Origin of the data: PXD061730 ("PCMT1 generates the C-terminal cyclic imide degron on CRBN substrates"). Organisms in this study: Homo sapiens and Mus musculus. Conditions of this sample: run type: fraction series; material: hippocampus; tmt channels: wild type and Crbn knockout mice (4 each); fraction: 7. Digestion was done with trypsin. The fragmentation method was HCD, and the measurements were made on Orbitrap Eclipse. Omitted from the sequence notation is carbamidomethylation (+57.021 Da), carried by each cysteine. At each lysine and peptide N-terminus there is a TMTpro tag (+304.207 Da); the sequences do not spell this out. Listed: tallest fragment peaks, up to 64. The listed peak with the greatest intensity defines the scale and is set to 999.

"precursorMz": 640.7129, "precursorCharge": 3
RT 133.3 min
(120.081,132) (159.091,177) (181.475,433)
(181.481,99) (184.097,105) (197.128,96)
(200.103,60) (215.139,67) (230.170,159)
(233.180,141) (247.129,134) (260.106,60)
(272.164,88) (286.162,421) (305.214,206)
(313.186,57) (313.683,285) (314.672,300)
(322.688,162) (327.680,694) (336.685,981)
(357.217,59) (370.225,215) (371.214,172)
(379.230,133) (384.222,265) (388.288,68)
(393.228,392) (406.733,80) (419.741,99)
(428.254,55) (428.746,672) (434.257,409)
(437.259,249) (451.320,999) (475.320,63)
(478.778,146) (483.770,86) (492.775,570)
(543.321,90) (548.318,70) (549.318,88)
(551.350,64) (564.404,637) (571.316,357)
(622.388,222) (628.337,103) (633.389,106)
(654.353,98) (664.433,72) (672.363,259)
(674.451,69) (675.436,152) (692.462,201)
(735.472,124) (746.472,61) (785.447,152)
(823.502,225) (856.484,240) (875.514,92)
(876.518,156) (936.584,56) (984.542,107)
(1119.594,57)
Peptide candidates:
* EHTLAQLMQLK [99%]
Modifications: only the fixed ones; Elemental formula: C73[13C]14H148N18[15N]4O23S; Monoisotopic mass: 1919.1159 Da; Precursor mass error: +0.5 ppm; Explained intensity: 66%; Measured neutral mass: 1919.117 Da
Fragment matches: 197.128: internal-TL-H2O, 200.103: internal-AQ, 215.139: internal-TL, 260.106: internal-MQ, 286.162: b2^2, 305.214: tag ion, 313.186: internal-LAQ, 327.680: b3-H2O^2, 336.685: b3^2, 384.222: b4-H2O^2, 393.228: b4^2, 419.741: b5-H2O^2, 428.746: b5^2, 434.257: b1, 451.320: y1, 483.770: b6-H2O^2, 492.775: b6^2, 543.321: a2, 549.318: b7^2, 564.404: y2, 571.316: b2, 654.353: b3-H2O, 672.363: b3, 674.451: y3-H2O, 675.436: y3-NH3, 692.462: y3, 785.447: b4, 823.502: y4, 856.484: b5, 936.584: y5, 984.542: b6